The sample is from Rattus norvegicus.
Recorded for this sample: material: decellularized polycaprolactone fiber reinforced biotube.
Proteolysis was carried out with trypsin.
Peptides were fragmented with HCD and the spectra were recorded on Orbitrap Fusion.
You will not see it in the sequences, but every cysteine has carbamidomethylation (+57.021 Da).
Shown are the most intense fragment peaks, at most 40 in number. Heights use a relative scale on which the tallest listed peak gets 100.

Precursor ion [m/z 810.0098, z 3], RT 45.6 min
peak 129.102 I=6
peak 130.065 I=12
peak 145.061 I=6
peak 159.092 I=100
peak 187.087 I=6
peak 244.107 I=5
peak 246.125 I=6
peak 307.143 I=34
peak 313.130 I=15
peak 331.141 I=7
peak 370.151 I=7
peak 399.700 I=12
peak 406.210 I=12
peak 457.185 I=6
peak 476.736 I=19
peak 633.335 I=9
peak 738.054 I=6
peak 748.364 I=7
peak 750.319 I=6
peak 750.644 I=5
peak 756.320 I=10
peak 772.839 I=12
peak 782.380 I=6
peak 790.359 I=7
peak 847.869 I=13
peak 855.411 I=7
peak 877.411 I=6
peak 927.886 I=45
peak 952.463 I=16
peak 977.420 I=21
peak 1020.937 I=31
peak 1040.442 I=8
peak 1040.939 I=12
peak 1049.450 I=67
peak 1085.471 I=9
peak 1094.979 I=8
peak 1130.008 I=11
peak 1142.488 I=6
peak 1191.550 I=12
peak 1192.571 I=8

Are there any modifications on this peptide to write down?
None to report.

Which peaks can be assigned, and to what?
129.102 y1-H2O
145.061 b2
159.092 immonium W
244.107 int WG
307.143 y2
313.130 b3-H2O
331.141 b3
370.151 b4-H2O
406.210 y3
457.185 b5-H2O
633.335 y5
748.364 y6
790.359 y13++
847.869 y14++
877.411 y7
927.886 y15++
977.420 y16++
1020.937 y17++
1040.442 y18-H2O++
1040.939 y18-NH3++
1049.450 y18++
1142.488 y19++

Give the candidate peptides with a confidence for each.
{"GSWGSVCDDSWGEKEDQVVCK": 0.99}

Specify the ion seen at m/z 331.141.
The peak at m/z 331.141 is the ion b3, which here means the first 3 residues (GSW), charge 1+.